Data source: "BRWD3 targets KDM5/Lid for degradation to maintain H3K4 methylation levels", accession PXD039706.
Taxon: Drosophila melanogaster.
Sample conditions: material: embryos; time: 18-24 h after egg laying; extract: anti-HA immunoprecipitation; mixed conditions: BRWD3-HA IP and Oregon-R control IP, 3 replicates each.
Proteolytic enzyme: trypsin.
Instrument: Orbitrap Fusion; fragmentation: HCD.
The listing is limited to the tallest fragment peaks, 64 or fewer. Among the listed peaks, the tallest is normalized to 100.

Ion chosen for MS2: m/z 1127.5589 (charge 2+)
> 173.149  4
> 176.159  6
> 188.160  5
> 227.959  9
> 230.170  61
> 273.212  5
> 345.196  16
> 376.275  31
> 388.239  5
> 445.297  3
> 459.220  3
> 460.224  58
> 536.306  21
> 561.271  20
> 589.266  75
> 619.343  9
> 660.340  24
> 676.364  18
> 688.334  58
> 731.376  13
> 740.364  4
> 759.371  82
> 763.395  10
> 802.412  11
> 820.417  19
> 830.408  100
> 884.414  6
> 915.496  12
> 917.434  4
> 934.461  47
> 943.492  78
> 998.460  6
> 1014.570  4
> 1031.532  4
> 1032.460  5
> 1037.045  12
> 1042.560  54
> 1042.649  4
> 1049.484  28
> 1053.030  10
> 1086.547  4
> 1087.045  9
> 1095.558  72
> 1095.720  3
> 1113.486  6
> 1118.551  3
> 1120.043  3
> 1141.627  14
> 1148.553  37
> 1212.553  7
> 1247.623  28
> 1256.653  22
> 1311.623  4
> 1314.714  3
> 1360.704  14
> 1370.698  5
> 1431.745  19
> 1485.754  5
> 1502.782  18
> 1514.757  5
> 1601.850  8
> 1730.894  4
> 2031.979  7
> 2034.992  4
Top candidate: (+229.16)-DDEVAALVVDNGSGM(+15.99)C(+57.02)K(+229.16)
Probability: 0.99
Modifications: a TMT 6/10/11-plex tag on the N-terminus, oxidation on M15, carbamidomethylation on C16 and a TMT 6/10/11-plex tag on K17
Elemental formula: C87[13C]8H158N22[15N]2O34S2
Calculated mass: 2253.1023 Da
Explained intensity: 91%
Bond coverage: 14 of 16
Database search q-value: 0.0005
Precursor neutral mass: 2253.103 Da
Termini: one end was not made by the enzyme
Residues the ladder does not order: G12-S13, G14-M15
Annotated peaks: 376.275 (y1+), 536.306 (y2+), 740.364 (y4+), 884.414 (y6+), 998.460 (y7+), 1113.486 (y8+), 1212.553 (y9+), 1311.623 (y10+), 345.196 (b1+), 460.224 (b2+), 589.266 (b3+), 688.334 (b4+), 759.371 (b5+), 830.408 (b6+), 943.492 (b7+), 1042.560 (b8+), 1141.627 (b9+), 1256.653 (b10+), 1370.698 (b11+), 1514.757 (b13+), 619.343 (y3-CH4SO+), 676.364 (y4-CH4SO+), 763.395 (y5-CH4SO+), 820.417 (y6-CH4SO+), 934.461 (y7-CH4SO+), 1049.484 (y8-CH4SO+), 1148.553 (y9-CH4SO+), 1247.623 (y10-CH4SO+), 1360.704 (y11-CH4SO+), 1431.745 (y12-CH4SO+), 1502.782 (y13-CH4SO+), 1601.850 (y14-CH4SO+), 1730.894 (y15-CH4SO+), 561.271 (a3+), 660.340 (a4+), 731.376 (a5+), 802.412 (a6+), 915.496 (a7+), 1014.570 (a8+), 1095.558 (prec-CH4SO++), 1118.551 (prec-H2O++), 230.170 (whole tag)